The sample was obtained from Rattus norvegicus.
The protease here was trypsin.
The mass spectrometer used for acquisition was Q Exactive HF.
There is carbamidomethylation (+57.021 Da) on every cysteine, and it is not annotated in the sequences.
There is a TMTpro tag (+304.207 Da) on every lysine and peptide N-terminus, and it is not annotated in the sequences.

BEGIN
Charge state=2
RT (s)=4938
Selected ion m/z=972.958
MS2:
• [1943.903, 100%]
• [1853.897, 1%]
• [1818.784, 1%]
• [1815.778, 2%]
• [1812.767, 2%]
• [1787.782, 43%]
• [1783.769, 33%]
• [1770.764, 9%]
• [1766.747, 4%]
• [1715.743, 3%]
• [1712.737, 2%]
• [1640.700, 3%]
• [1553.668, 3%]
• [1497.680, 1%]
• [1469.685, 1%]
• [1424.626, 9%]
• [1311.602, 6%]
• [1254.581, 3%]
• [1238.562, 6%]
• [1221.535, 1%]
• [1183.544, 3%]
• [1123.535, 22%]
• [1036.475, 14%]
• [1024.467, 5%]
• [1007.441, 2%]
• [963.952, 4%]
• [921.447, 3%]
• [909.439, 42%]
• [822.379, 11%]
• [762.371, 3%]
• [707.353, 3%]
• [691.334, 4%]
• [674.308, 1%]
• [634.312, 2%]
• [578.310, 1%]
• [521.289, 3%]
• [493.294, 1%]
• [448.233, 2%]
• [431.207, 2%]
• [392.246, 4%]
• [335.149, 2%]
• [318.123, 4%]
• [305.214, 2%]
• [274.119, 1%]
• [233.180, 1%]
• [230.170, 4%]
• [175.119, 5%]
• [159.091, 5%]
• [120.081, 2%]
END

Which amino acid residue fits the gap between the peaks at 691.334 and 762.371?
The gap is 71.037, which matches alanine (A), residue mass 71.037.

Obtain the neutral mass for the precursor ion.
The m/z less the proton mass (1.00728), all multiplied by 2, is 1943.901 Da.

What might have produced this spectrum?
* SEGEDVDFAGWLCR | 0.99

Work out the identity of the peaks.
m/z 120.081: F immonium
m/z 159.091: W immonium
m/z 175.119: y1
m/z 274.119: LC internal
m/z 305.214: tag ion
m/z 318.123: y2-NH3
m/z 335.149: y2
m/z 392.246: b1
m/z 431.207: y3-NH3
m/z 448.233: y3
m/z 493.294: a2
m/z 521.289: b2
m/z 578.310: b3
m/z 634.312: y4
m/z 674.308: y5-NH3
m/z 691.334: y5
m/z 707.353: b4
m/z 762.371: y6
m/z 822.379: b5
m/z 909.439: y7
m/z 921.447: b6
m/z 963.952: parent-H2O++
m/z 1007.441: y8-NH3
m/z 1024.467: y8
m/z 1036.475: b7
m/z 1123.535: y9
m/z 1183.544: b8
m/z 1221.535: y10-NH3
m/z 1238.562: y10
m/z 1254.581: b9
m/z 1311.602: b10
m/z 1424.626: y12
m/z 1469.685: a11
m/z 1497.680: b11
m/z 1553.668: y13